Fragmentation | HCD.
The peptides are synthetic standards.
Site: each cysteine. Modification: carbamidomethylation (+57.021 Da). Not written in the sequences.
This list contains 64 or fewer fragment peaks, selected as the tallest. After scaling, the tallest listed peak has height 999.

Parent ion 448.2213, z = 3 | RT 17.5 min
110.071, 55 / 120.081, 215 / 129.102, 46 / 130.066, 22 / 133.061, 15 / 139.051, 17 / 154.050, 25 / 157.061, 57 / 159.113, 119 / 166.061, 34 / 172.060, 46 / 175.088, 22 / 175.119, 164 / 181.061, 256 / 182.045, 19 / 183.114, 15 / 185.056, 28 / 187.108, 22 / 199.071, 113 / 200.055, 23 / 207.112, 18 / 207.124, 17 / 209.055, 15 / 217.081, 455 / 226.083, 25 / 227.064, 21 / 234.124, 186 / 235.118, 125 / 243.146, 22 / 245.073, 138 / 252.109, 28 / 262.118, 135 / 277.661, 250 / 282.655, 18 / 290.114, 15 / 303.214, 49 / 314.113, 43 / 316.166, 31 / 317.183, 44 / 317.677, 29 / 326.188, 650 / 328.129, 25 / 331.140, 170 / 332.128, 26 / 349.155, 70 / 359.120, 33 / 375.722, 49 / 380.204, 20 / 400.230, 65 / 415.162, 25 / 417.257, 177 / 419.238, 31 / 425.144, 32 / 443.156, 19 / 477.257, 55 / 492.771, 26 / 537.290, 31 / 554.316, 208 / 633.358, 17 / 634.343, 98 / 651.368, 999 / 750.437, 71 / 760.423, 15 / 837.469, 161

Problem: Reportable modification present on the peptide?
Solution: The answer is no.

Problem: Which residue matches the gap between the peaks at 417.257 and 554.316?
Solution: Measured gap 137.059 versus residue mass 137.059: a match to histidine (H).

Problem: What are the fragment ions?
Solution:
- y1, 175.119
- y2, 303.214
- y3, 417.257
- y4, 554.316
- y4²⁺, 277.661
- y5, 651.368
- y5²⁺, 326.188
- y6, 750.437
- y6²⁺, 375.722
- y7, 837.469
- y7²⁺, 419.238
- y8²⁺, 492.771
- b3, 359.120
- y3-NH3, 400.230
- y4-NH3, 537.290
- y5-NH3, 634.343
- y5-NH3²⁺, 317.677
- b2-H2O, 227.064
- a2, 217.081
- int SV-CO, 159.113
- int SV, 187.108
- int PH-CO, 207.124
- int NF-CO, 234.124
- int PH, 235.118
- int NK, 243.146
- int HN, 252.109
- int NF, 262.118
- int HNK, 380.204
- int PHNK, 477.257
- H immonium, 110.071
- F immonium, 120.081

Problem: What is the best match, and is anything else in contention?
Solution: DENFSVPHNKR (99%)

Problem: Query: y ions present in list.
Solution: y1, y2, y3, y4, y5, y6, y7 and y8.

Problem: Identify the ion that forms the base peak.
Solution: The peak at m/z 651.368 is assigned to y5, which represents the last 5 residues (PHNKR), charge 1+.